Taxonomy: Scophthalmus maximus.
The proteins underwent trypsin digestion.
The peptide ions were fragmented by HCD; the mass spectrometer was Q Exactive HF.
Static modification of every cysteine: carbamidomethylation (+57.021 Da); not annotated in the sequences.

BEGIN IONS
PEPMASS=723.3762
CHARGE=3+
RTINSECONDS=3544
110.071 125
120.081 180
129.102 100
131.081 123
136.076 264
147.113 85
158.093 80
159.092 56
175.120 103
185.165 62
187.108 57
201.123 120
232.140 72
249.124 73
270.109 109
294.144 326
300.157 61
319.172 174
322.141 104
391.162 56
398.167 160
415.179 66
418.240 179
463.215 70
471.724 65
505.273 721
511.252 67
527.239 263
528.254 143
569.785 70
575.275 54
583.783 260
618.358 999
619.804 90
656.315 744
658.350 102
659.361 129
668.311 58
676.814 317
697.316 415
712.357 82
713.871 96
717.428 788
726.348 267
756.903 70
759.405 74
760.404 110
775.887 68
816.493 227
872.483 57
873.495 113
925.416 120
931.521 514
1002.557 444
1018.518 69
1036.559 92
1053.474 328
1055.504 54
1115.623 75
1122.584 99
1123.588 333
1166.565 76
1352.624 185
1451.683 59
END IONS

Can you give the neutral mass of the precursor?
Mass (neutral) 2167.107 Da, computed as (m/z − 1.00728) × 3.

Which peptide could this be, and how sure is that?
YNHLQPGDQLADVVLSVSGR
How sure: secure, 99%

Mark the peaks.
110.071 immonium H; 136.076 immonium Y; 158.093 y1-NH3; 175.120 y1; 187.108 int(SV); 201.123 int(LS); 232.140 y2; 270.109 int(PGD); 300.157 int(LAD); 319.172 y3; 398.167 int(QPGD); 418.240 y4; 463.215 b8++; 505.273 y5; 511.252 int(PGDQL); 527.239 b9++; 528.254 b4; 575.275 b10-NH3++; 583.783 b10++; 618.358 y6; 656.315 b5; 676.814 b12++; 717.428 y7; 726.348 b13++; 756.903 y15++; 775.887 b14++; 816.493 y8; 925.416 b8; 931.521 y9; 1002.557 y10; 1053.474 b9; 1166.565 b10; 1352.624 b12; 1451.683 b13

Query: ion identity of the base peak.
What appears at m/z 618.358 is y6, namely the last 6 residues (LSVSGR), charge 1+.

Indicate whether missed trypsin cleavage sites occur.
There are none.

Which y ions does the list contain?
y1, y2, y3, y4, y5, y6, y7, y8, y9, y10 and y15.

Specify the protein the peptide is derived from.
Lysine--tRNA ligase (SMAX5B_012511, A0A2U9BD45), residues 142 to 161 (shared; other genes: 2).